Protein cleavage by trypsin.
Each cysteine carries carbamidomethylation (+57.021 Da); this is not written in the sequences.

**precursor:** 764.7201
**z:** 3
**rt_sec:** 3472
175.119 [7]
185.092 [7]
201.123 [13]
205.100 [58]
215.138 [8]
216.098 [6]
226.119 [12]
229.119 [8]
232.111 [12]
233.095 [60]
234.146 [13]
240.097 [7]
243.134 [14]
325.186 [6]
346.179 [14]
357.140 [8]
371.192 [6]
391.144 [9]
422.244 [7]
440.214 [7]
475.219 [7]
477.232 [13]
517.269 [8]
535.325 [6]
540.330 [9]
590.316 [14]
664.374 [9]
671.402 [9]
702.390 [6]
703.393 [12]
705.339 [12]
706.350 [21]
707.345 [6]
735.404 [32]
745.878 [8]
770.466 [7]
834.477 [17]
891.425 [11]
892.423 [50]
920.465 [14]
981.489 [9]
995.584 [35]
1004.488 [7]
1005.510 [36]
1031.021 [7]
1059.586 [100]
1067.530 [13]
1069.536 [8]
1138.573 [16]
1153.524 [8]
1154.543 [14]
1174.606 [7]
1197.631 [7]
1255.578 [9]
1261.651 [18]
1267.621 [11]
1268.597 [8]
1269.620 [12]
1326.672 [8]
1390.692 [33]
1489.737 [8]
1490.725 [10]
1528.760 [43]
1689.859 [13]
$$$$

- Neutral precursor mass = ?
  M = (m/z − 1.00728) × 3 = 2291.138 Da.

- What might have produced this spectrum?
  TMLEQSLVESDPQVAEIM(ox)KK, probability 0.99

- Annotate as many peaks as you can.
  1059.586 y9 | 233.095 b2 | 205.100 a2 | 995.584 y9-CH4SO | 1390.692 y12 | 735.404 y6 | 1261.651 y11 | 834.477 y7 | 346.179 b3 | 1689.859 y15 | 664.374 y5 | 1489.737 y13 | 475.219 b4 | 440.214 int(DPQV) | 422.244 y3 | 1174.606 y10 | 535.325 y4 | 325.186 int(PQV) | 371.192 int(LEQ)
Likely also present: DGTTM(ox)LWDLNESK (2+, m/z 763.34): 234.146 y2 | 477.232 y4 | 590.316 y5 | 705.339 y6 | 891.425 y7